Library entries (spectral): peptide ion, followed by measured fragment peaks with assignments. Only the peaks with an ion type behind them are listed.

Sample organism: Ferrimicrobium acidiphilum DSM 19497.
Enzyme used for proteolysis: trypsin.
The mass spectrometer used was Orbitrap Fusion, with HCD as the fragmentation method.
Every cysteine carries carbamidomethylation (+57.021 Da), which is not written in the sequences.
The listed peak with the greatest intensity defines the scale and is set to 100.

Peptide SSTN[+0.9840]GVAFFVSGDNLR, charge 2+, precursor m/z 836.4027
175.1196 ... 6% <y1>, 402.2441 ... 10% <y3>, 430.1584 ... 6% <b5-H2O>, 448.1673 ... 5% <b5>, 529.2279 ... 6% <b6-H2O>, 547.2446 ... 6% <b6>, 574.2944 ... 8% <y5>, 661.3287 ... 31% <y6>
760.3983 ... 26% <y7>, 907.4668 ... 54% <y8>, 1054.5339 ... 66% <y9>, 1125.5712 ... 100% <y10>, 1224.6356 ... 10% <y11>, 1281.6584 ... 13% <y12>, 1396.6909 ... 8% <y13>
Conf.: very high